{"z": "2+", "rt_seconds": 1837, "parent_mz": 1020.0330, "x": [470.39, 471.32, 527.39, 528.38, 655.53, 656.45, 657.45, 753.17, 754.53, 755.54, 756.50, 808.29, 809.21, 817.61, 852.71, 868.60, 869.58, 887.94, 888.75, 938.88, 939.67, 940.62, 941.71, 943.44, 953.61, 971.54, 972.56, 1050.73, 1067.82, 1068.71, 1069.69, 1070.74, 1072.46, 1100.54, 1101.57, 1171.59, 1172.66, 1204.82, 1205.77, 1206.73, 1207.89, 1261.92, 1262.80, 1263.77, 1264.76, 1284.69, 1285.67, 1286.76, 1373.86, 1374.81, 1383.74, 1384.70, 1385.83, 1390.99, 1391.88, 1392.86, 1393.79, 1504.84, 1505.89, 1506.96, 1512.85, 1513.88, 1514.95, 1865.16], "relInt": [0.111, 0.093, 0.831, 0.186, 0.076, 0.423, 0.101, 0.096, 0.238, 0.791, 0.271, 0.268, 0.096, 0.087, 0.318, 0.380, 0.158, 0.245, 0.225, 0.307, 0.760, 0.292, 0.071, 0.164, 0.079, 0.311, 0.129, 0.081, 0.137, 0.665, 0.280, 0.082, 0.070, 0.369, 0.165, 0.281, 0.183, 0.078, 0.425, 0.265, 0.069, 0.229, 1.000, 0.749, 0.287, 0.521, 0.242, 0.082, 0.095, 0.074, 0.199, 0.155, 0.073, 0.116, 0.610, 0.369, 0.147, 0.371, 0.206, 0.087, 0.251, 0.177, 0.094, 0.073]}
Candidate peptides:
1. YTAAQLEGHEAIVQ[Deamidated]GPVVR (98%)
Modified residues: deamidation on Q14
Formula: C90H143N25O29
Theoretical neutral mass: 2038.0484 Da
Cleavages seen: 14 of 18
Explained peaks: 470.39: y4 | 527.39: y5 | 656.45: y6 | 755.54: y7 | 868.60: y8 | 939.67: y9 | 1068.71: y10 | 1205.77: y11 | 1262.80: y12 | 1391.88: y13 | 1504.84: y14 | 753.17: y14++ | 852.71: y16++ | 938.88: y18++ | 971.54: b9 | 1100.54: b10 | 1171.59: b11 | 1284.69: b12 | 1383.74: b13 | 1512.85: b14 | 1865.16: b18 | 1050.73: y10-H2O | 1373.86: y13-H2O | 953.61: b9-H2O | 1072.46: a10 | 528.38: y5 13C | 657.45: y6 13C | 756.50: y7 13C | 869.58: y8 13C | 940.62: y9 13C | 972.56: b9 13C | 1069.69: y10 13C | 1101.57: b10 13C | 1172.66: b11 13C | 1206.73: y11 13C | 1263.77: y12 13C | 1285.67: b12 13C | 1384.70: b13 13C | 1392.86: y13 13C | 1505.89: y14 13C | 1513.88: b14 13C

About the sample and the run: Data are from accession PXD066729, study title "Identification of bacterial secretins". Cell envelopes isolated by mechanical breakage and differential centrifugation, Triton X-100 autolysis, ultracentrifugation, CsCl and sucrose gradients; nozzle-enriched fractions or SDS-PAGE bands trypsin-digested; label-free LC-MS/MS on Orbitrap Elite. The sample: material: cell envelope. Digestion of the proteins employed trypsin. Mass spectrometer LTQ Orbitrap Elite, fragmentation CID. MS2 resolution: low (0.5 m/z tolerance).